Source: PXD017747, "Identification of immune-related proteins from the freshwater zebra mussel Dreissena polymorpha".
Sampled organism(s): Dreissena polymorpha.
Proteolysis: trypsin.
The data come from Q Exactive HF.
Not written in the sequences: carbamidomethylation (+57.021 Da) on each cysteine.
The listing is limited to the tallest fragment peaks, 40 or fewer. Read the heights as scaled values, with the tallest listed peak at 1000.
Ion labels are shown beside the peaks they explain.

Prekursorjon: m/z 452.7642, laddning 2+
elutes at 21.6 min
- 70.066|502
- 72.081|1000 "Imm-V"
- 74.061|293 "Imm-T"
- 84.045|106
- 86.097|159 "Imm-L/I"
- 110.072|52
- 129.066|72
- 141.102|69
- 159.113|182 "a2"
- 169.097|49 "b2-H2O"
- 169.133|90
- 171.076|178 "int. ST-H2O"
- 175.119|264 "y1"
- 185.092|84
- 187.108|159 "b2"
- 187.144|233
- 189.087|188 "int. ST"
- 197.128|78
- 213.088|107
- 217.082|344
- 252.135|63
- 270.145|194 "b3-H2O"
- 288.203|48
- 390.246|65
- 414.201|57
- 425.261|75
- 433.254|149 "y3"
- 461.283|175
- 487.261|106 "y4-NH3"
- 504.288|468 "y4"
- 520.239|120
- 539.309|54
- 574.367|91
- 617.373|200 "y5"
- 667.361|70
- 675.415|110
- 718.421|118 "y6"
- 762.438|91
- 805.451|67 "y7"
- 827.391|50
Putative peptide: VSTLASK(carb)R [90%]
Modifications: carbamylation on K7; Precursor mass error: +0.1 ppm; Matched intensity: 57%; Bonds covered: 6 of 7; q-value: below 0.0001; Organism: Dreissena polymorpha